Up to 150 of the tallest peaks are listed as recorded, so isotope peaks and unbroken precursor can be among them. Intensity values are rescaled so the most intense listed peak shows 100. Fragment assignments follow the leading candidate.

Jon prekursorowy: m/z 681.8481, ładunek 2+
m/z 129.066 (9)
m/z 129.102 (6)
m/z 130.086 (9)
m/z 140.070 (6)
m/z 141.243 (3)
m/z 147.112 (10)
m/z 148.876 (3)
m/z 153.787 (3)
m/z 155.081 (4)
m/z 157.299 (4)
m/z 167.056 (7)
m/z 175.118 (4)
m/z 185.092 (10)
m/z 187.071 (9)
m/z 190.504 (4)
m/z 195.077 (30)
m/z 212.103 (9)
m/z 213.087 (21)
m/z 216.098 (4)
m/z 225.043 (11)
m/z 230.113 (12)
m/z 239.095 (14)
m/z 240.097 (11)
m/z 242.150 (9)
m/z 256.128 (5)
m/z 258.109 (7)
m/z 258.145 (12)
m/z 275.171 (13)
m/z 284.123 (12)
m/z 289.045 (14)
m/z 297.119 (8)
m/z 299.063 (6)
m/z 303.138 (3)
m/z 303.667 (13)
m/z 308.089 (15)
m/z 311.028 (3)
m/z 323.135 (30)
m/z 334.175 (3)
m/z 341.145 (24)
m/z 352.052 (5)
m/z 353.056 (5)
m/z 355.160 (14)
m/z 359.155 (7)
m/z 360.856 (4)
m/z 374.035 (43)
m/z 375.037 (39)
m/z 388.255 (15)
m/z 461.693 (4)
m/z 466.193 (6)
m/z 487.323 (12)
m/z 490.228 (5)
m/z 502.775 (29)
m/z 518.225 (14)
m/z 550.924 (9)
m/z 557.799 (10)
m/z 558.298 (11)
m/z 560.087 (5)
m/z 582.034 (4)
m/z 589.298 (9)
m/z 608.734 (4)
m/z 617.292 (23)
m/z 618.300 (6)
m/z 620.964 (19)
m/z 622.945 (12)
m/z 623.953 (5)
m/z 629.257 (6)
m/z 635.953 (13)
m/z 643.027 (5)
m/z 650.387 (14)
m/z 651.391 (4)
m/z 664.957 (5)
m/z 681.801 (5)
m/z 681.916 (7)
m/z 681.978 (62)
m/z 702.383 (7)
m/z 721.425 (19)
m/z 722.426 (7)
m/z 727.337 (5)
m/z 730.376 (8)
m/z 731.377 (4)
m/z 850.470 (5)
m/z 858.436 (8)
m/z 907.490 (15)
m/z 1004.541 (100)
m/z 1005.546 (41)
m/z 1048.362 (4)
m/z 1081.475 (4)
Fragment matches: 147.112 y_1, 275.171 y_2, 388.255 y_3, 487.323 y_4, 650.387 y_5, 721.425 y_6, 850.470 y_7, 907.490 y_8, 1004.541 y_9, 502.775 y_9^2, 359.155 b_3, 129.102 y_1-H2O, 130.086 y_1-NH3, 258.145 y_2-NH3, 557.799 y_10-H2O^2, 213.087 b_2-H2O, 341.145 b_3-H2O, 240.097 int GEA-H2O, 258.109 int GEA, 284.123 int PGE, 334.175 int AYV, 355.160 int PGEA, 518.225 int PGEAY, 617.292 int PGEAYV, 558.298 y_10-H2O^2 13C, 618.300 int PGEAYV 13C, 651.391 y_5 13C, 722.426 y_6 13C, 1005.546 y_9 13C
Interpretation: ETQPGEAYVIQK
ID confidence: 99%
Formula: C60H95N15O21
Explained intensity: 45%
Cleavages seen: 9 of 11
Protein: Microtubule-associated protein 1B (Map1b, P14873)
Protein positions: 866-877
Species: Mus musculus
Residues whose order the peaks leave open: E1-Q3

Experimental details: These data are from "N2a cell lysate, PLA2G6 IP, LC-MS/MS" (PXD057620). The sample derives from Mus musculus. The study asks how the Parkinson's disease gene PLA2G6 maintains ER-mitochondria contacts. To find its binding partners, PLA2G6 was immunoprecipitated from mouse N2a neuroblastoma cell lysates, with an IgG pull-down as negative control, and the bound proteins were identified by LC-MS/MS. Sample details: strain: N2a; material: cell lysate; treatment: PLA2G6 antibody pull-down; medium: DMEM with 10% fetal bovine serum; extract: co-immunoprecipitation, in-gel trypsin digest. enzyme=trypsin. The instrument in this experiment was Q Exactive; ions were fragmented by HCD.